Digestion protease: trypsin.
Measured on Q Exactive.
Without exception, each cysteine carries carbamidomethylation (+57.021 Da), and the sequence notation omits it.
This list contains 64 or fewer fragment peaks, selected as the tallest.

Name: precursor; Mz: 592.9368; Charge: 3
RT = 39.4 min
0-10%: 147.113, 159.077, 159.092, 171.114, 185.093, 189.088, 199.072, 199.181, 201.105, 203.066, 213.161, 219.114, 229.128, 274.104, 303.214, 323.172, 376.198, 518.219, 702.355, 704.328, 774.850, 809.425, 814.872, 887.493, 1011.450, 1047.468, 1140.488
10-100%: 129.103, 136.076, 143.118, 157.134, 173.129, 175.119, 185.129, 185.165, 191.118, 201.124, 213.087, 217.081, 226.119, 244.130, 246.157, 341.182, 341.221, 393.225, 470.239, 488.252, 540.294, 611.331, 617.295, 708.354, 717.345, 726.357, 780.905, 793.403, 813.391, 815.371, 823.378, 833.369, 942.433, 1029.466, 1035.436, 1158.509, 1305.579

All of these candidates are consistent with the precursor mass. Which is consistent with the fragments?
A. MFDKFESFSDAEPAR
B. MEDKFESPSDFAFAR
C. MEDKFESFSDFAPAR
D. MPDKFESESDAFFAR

D, sequence MPDKFESESDAFFAR.

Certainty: confident, 99%
Ion assignments:
611.331: y5
540.294: y4
813.391: y7
393.225: y3
726.357: y6
175.119: y1
1029.466: y9
1158.509: y10
1305.579: y11
488.252: internal PDKF
823.378: y14^2
341.182: internal PDK
942.433: y8
246.157: y2
617.295: internal PDKFE
213.087: internal PD
244.130: internal DK
815.371: y14-17^2 iso1
717.345: y12^2
191.118: internal AF-28
217.081: internal ES
708.354: y6-18
704.328: internal PDKFES
1011.450: y9-18
1140.488: y10-18
185.093: internal PD-28
814.872: y14-17^2
203.066: internal SD
376.198: y3-17
229.128: y2-17
219.114: internal AF
189.088: internal ES-28
201.105: a2
274.104: internal SDA
774.850: y13^2
199.072: internal ES-18